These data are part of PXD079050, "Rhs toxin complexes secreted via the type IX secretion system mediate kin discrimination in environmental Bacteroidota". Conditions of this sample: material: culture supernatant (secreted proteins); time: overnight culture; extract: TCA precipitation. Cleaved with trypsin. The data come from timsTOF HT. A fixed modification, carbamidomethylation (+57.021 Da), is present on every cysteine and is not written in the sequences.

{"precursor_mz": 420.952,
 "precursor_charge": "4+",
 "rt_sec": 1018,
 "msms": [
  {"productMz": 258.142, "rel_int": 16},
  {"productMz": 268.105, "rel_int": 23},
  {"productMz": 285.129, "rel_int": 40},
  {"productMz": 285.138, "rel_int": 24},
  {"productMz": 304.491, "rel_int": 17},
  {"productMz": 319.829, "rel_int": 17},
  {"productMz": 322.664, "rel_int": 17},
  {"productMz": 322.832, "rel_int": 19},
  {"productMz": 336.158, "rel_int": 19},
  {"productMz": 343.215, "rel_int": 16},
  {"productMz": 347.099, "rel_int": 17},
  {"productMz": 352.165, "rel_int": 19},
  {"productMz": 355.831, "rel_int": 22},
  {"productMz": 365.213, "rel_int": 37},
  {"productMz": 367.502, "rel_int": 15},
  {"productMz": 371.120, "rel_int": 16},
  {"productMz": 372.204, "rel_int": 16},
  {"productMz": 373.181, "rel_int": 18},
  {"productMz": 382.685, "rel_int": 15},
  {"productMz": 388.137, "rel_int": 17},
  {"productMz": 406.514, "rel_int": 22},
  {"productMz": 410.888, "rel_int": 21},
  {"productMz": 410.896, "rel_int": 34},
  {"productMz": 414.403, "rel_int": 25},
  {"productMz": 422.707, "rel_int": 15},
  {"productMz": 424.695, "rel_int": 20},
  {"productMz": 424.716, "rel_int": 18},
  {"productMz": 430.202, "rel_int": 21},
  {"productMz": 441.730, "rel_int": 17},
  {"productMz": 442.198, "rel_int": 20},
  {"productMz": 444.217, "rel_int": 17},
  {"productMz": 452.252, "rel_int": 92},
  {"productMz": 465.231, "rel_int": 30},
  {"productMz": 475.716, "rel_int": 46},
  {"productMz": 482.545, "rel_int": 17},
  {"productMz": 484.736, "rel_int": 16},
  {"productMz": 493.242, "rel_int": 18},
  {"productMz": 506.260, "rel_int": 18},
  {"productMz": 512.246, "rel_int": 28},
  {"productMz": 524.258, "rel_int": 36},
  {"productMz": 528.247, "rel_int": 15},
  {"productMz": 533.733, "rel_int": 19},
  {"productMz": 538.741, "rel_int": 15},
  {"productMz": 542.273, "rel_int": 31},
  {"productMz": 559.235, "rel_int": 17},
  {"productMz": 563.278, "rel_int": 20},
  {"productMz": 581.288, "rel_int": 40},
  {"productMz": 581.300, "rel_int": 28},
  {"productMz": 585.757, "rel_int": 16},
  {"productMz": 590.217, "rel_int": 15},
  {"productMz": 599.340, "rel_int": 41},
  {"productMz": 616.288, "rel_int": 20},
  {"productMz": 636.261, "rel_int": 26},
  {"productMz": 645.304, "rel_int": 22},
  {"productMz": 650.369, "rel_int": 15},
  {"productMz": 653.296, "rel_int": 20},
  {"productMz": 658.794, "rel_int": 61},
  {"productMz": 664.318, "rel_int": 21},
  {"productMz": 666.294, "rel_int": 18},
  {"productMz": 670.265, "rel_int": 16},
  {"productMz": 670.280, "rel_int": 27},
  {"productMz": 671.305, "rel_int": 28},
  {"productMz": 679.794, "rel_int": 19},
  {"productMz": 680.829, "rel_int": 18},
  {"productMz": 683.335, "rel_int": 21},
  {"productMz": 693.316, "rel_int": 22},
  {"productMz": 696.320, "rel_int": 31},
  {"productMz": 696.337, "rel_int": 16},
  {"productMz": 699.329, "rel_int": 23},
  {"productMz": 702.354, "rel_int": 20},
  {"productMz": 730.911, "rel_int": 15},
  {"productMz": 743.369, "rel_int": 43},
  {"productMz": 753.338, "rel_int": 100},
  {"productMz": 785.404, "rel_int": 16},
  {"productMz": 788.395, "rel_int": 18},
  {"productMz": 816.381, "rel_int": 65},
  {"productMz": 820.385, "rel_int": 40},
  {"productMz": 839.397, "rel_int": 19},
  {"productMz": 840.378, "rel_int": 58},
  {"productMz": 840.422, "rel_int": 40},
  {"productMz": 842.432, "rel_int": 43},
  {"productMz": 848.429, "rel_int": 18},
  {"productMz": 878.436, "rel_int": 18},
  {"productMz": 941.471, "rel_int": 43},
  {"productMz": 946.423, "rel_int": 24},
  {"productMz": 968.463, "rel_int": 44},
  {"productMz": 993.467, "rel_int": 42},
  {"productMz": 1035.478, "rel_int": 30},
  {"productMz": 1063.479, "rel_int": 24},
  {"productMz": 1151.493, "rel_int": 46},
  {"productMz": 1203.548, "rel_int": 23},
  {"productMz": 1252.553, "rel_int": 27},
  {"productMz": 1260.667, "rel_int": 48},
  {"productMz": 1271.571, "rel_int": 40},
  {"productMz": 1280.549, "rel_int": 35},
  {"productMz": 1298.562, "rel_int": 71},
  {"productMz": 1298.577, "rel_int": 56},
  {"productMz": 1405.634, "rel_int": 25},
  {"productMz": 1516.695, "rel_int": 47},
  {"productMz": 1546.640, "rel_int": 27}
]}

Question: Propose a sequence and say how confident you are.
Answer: FHKEEEKGDESFAK 0.99

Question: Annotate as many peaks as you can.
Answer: 285.138 [b2]; 336.158 [b5++]; 365.213 [y3]; 367.502 [b9+++]; 388.137 [internal-EEE]; 452.252 [y4]; 484.736 [b8-NH3++]; 493.242 [b8++]; 524.258 [b4-H2O]; 542.273 [b4]; 563.278 [y5-H2O]; 581.288 [y5]; 653.296 [b5-H2O]; 658.794 [b11++]; 671.305 [b5]; 696.320 [y6]; 753.338 [y7]; 968.463 [b8-NH3]; 993.467 [y9-NH3]; 1298.562 [b11-H2O]; 1516.695 [b13-H2O]

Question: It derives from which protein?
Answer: Phosphoglycerate kinase (pgk, A0A3M7LE31), residues 118 to 131.

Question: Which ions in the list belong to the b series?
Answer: b2, b4, b5, b8, b9 and b11.

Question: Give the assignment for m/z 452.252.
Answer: The peak at m/z 452.252 is the ion y4, which here means the last 4 residues (SFAK), charge 1+.

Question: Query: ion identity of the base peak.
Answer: What appears at m/z 753.338 is y7, namely the last 7 residues (GDESFAK), charge 1+.